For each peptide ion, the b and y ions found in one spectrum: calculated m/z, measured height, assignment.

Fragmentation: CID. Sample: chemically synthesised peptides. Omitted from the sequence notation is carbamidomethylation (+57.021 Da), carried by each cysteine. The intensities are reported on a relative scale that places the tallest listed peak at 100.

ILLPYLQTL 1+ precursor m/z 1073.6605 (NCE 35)
340.259 (1) <b3+>
361.208 (1) <y3+>
437.312 (1) <b4+>
474.292 (2) <y4+>
600.376 (9) <b5+>
637.356 (2) <y5+>
713.460 (9) <b6+>
734.408 (27) <y6+>
841.518 (8) <b7+>
847.492 (45) <y7+>
942.566 (100) <b8+>
960.576 (15) <y8+>

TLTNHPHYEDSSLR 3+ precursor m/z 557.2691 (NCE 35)
175.119 (1) <y1+>
188.121 (1) <y3++>
215.139 (5) <b2+>
284.148 (1) <b5++>
288.203 (1) <y2+>
316.187 (1) <b3+>
375.235 (1) <y3+>
401.204 (1) <b7++>
430.230 (1) <b4+>
435.204 (2) <y7++>
462.267 (5) <y4+>
482.735 (2) <b8++>
503.733 (3) <y8++>
547.257 (2) <b9++>
552.259 (2) <y9++>
567.289 (3) <b5+>
577.294 (4) <y5+>
604.770 (3) <b10++>
620.789 (5) <y10++>
664.341 (1) <b6+>
677.810 (6) <y11++>
691.802 (1) <b12++>
706.337 (5) <y6+>
728.334 (100) <y12++>
748.344 (1) <b13++>
784.876 (1) <y13++>
801.400 (3) <b7+>
869.400 (7) <y7+>
964.464 (1) <b8+>
1006.459 (1) <y8+>
1103.512 (4) <y9+>
1240.571 (1) <y10+>

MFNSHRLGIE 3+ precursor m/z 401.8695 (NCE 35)
148.060 (4) <y1+>
261.145 (1) <y2+>
279.116 (2) <b2+>
294.179 (1) <y5++>
309.129 (1) <b5++>
318.166 (1) <y3+>
362.709 (1) <y6++>
387.179 (4) <b6++>
393.159 (5) <b3+>
406.225 (1) <y7++>
431.250 (1) <y4+>
443.721 (1) <b7++>
463.246 (17) <y8++>
472.232 (5) <b8++>
480.191 (1) <b4+>
528.774 (17) <b9++>
536.780 (100) <y9++>
587.351 (1) <y5+>
617.250 (1) <b5+>
724.410 (1) <y6+>
773.351 (1) <b6+>
811.442 (1) <y7+>
886.435 (1) <b7+>
925.485 (1) <y8+>
943.457 (1) <b8+>

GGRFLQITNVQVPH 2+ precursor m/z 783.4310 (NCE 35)
253.130 (20) <y2+>
271.151 (1) <b3+>
352.198 (2) <y3+>
418.220 (1) <b4+>
437.251 (1) <b8++>
454.253 (1) <y8++>
480.257 (2) <y4+>
494.272 (1) <b9++>
518.283 (1) <y9++>
531.304 (2) <b5+>
543.806 (3) <b10++>
579.325 (2) <y5+>
607.836 (4) <b11++>
648.359 (4) <y11++>
657.370 (5) <b12++>
659.362 (5) <b6+>
693.368 (2) <y6+>
705.896 (2) <b13++>
726.410 (1) <y12++>
772.446 (5) <b7+>
794.416 (3) <y7+>
873.494 (3) <b8+>
907.500 (2) <y8+>
987.537 (4) <b9+>
1035.558 (1) <y9+>
1086.605 (8) <b10+>
1148.642 (1) <y10+>
1214.664 (12) <b11+>
1295.711 (1) <y11+>
1313.732 (100) <b12+>
1410.785 (1) <b13+>

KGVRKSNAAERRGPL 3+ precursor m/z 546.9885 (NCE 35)
221.150 (1) <b4++>
229.155 (7) <y2+>
285.192 (1) <b3+>
285.198 (1) <b5++>
286.176 (2) <y3+>
299.693 (59) <y5++>
421.254 (5) <b8++>
435.251 (4) <y8++>
441.293 (5) <b4+>
442.277 (4) <y4+>
456.772 (6) <b9++>
492.273 (6) <y9++>
521.294 (13) <b10++>
535.789 (100) <y10++>
569.388 (6) <b5+>
598.378 (2) <y5+>
599.836 (14) <y11++>
656.420 (6) <b6+>
677.395 (1) <b12++>
677.887 (2) <y12++>
705.905 (1) <b13++>
754.432 (4) <b14++>
755.932 (4) <y14++>
798.458 (2) <y7+>
841.500 (1) <b8+>
1041.580 (21) <b10+>